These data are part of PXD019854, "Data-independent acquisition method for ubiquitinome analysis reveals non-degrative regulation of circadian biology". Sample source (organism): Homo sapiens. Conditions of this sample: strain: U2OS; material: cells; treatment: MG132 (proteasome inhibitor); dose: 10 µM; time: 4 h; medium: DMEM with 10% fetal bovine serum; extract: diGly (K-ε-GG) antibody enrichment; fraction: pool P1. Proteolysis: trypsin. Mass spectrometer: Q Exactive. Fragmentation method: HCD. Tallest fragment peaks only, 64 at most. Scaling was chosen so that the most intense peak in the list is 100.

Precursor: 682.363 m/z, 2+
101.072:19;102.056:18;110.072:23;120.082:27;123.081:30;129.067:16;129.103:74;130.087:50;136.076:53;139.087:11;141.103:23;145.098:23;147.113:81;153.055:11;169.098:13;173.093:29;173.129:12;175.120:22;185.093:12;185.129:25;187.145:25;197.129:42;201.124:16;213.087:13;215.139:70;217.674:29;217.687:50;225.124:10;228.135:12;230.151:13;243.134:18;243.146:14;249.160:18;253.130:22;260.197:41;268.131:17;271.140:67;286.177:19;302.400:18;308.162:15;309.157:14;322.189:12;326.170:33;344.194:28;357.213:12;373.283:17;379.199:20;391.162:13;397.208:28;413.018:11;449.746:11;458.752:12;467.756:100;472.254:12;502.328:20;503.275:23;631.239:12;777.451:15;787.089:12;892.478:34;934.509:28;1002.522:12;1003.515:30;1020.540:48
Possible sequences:
#1 TK[GG]QDFQELIK 0.99
Chemical formula: C60H98N16O20; Backbone bonds with an ion: 7 of 9; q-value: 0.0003; From protein: Vacuolar protein sorting-associated protein 33B (VPS33B, Q9H267); Protein positions: 356-365; Precursor neutral mass: 1362.711 Da
Fragment assignments: 101.072 Imm-Q, 102.056 Imm-E, 120.082 Imm-F, 129.103 y1-18, 130.087 y1-17, 147.113 y1, 260.197 y2, 344.194 b2, 373.283 y3, 391.162 internal QDF, 472.254 b3, 502.328 y4, 777.451 y6, 892.478 y7, 1002.522 y8-18, 1003.515 y8-17, 1020.540 y8